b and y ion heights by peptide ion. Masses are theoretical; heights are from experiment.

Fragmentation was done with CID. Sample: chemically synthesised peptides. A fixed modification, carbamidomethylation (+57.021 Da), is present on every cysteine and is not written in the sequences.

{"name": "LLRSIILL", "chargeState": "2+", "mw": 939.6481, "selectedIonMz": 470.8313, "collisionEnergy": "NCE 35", "mzs": [227.175, 245.186, 348.742, 358.270, 383.277, 405.284, 414.289, 583.393, 696.477, 714.487, 809.561], "intensities": [14, 47, 14, 13, 6, 100, 4, 14, 87, 7, 62], "ion": ["b2", "y2", "b6²⁺", "y3", "b3", "b7²⁺", "y7²⁺", "b5", "b6", "y6", "b7"]}

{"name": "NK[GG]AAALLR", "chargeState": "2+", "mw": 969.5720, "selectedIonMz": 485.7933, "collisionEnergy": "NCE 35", "mzs": [175.119, 288.203, 357.188, 401.287, 428.225, 472.324, 499.262, 543.361, 570.299, 614.398, 683.383, 796.468, 856.536], "intensities": [9, 8, 48, 9, 70, 17, 4, 30, 3, 100, 4, 11, 2], "ion": ["y1", "y2", "b2", "y3", "b3", "y4", "b4", "y5", "b5", "y6", "b6", "b7", "y7"]}

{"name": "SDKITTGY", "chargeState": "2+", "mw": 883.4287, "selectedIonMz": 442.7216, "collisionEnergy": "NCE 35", "mzs": [182.081, 203.066, 239.103, 331.161, 340.150, 341.692, 352.185, 399.206, 545.293, 554.282, 646.341, 682.377, 703.362, 797.404], "intensities": [75, 44, 70, 16, 62, 9, 7, 2, 62, 34, 68, 100, 86, 5], "ion": ["y1", "b2", "y2", "b3", "y3", "y6²⁺", "b7²⁺", "y7²⁺", "b5", "y5", "b6", "y6", "b7", "y7"]}

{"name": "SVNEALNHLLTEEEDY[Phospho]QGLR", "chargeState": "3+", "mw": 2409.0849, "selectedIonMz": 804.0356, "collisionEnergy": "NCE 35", "mzs": [288.203, 301.151, 345.224, 416.173, 430.193, 433.212, 473.283, 480.695, 489.754, 501.230, 545.216, 546.296, 596.820, 609.737, 614.314, 660.261, 661.341, 716.313, 725.862, 728.357, 773.345, 790.384, 831.340, 841.875, 847.897, 865.416, 898.896, 955.438, 960.382, 969.412, 978.500, 990.957, 1033.441, 1055.478, 1061.952, 1089.425, 1091.584, 1112.500, 1118.494, 1162.034, 1192.632, 1218.467, 1319.515, 1321.675, 1432.599, 1450.717, 1579.760], "intensities": [7, 3, 24, 6, 6, 1, 26, 11, 12, 6, 13, 15, 14, 27, 6, 95, 28, 49, 52, 13, 28, 60, 69, 7, 16, 9, 17, 29, 51, 33, 26, 32, 32, 8, 15, 31, 100, 67, 49, 1, 31, 11, 31, 17, 3, 7, 1], "ion": ["y2", "b3", "y3", "y6²⁺", "b4", "b8²⁺", "y4", "y7²⁺", "b9²⁺", "b5", "y8²⁺", "b10²⁺", "b11²⁺", "y9²⁺", "b6", "y10²⁺", "b12²⁺", "y5", "b13²⁺", "b7", "y12²⁺", "b14²⁺", "y6", "y13²⁺", "b15²⁺", "b8", "y14²⁺", "y15²⁺", "y7", "b16²⁺", "b9", "y16²⁺", "b17²⁺", "y17²⁺", "b18²⁺", "y8", "b10", "y18²⁺", "b19²⁺", "y19²⁺", "b11", "y9", "y10", "b12", "y11", "b13", "b14"]}

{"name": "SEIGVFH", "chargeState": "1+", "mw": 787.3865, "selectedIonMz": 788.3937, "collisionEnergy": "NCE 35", "mzs": [303.145, 330.166, 387.187, 402.214, 459.235, 486.256, 572.319, 633.324, 701.362], "intensities": [91, 5, 8, 9, 35, 26, 100, 37, 2], "ion": ["y2", "b3", "b4", "y3", "y4", "b5", "y5", "b6", "y6"]}

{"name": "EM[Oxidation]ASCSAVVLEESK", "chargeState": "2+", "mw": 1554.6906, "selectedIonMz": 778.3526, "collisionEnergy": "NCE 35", "mzs": [234.145, 277.085, 348.122, 363.187, 435.154, 437.748, 481.264, 492.230, 561.279, 595.185, 604.795, 605.314, 640.314, 682.217, 704.383, 713.831, 753.254, 803.451, 852.323, 874.488, 951.391, 961.520, 1064.475, 1121.551, 1193.518, 1208.583, 1279.620, 1322.560, 1409.592], "intensities": [4, 4, 3, 14, 4, 3, 1, 42, 6, 5, 10, 94, 24, 3, 100, 22, 4, 47, 9, 35, 13, 88, 8, 36, 5, 19, 28, 4, 6], "ion": ["y2", "b2", "b3", "y3", "b4", "y8²⁺", "y9²⁺", "y4", "y10²⁺", "b5", "y11²⁺", "y5", "y12²⁺", "b6", "y6", "y13²⁺", "b7", "y7", "b8", "y8", "b9", "y9", "b10", "y10", "b11", "y11", "y12", "b12", "b13"]}

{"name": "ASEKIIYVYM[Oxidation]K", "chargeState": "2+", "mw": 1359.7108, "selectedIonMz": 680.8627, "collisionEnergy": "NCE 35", "mzs": [288.119, 294.148, 416.214, 457.212, 529.298, 534.292, 537.307, 556.280, 601.828, 607.810, 642.382, 645.344, 719.343, 805.445, 832.427, 904.514, 945.511, 1067.577, 1073.606, 1202.649, 1214.613], "intensities": [3, 7, 15, 31, 48, 2, 17, 24, 9, 1, 39, 9, 62, 18, 100, 35, 69, 18, 9, 2, 11], "ion": ["b3", "y2", "b4", "y3", "b5", "b9²⁺", "y8²⁺", "y4", "y9²⁺", "b10²⁺", "b6", "y10²⁺", "y5", "b7", "y6", "b8", "y7", "b9", "y8", "y9", "b10"]}